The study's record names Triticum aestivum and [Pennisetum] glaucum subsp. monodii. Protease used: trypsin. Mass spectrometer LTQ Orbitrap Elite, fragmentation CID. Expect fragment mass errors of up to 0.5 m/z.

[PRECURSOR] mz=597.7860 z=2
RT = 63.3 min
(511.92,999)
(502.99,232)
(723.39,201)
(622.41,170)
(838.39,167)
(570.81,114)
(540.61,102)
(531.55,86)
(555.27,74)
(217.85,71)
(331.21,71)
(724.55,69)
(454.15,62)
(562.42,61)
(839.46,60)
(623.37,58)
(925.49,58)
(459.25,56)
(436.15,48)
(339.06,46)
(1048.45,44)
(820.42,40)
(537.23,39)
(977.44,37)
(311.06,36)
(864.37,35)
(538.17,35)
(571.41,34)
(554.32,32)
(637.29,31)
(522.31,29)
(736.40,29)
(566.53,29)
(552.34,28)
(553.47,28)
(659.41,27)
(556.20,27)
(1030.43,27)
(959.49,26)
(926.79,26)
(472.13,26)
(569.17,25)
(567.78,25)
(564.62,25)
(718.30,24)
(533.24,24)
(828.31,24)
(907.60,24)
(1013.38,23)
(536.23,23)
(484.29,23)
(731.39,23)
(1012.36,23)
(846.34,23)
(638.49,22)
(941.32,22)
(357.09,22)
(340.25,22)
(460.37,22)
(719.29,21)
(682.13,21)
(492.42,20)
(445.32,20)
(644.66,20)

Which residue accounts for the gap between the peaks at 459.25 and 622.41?
The separation is 163.16, consistent with tyrosine (Y) at residue mass 163.06.

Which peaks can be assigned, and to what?
331.21 (y(3)+), 459.25 (y(4)+), 622.41 (y(5)+), 723.39 (y(6)+), 838.39 (y(7)+), 925.49 (y(8)+), 511.92 (y(9)++), 540.61 (y(10)++), 357.09 (b(4)+), 472.13 (b(5)+), 736.40 (b(7)+), 864.37 (b(8)+), 977.44 (b(9)+), 1048.45 (b(10)+), 820.42 (y(7)-H2O+), 502.99 (y(9)-H2O++), 531.55 (y(10)-H2O++), 339.06 (b(4)-H2O+), 454.15 (b(5)-H2O+), 555.27 (b(6)-H2O+), 718.30 (b(7)-H2O+), 846.34 (b(8)-H2O+), 959.49 (b(9)-H2O+), 1030.43 (b(10)-H2O+), 460.37 (y(4)+ isotope), 556.20 (b(6)-H2O+ isotope), 623.37 (y(5)+ isotope), 724.55 (y(6)+ isotope), 839.46 (y(7)+ isotope)

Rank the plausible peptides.
DGPSDTYQLAK
Reliability: near certain, 99%

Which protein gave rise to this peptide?
Malic enzyme (LOC123188587, A0A3B6AWB6, Triticum aestivum), residues 102 to 112 (shared; other genes: 5).

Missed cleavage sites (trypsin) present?
It has none.

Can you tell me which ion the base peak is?
m/z 511.92 represents y(9)++, namely the last 9 residues (PSDTYQLAK), charge 2+.

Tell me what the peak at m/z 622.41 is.
The peak at m/z 622.41 comes from y(5)+, that is, the last 5 residues (YQLAK), charge 1+.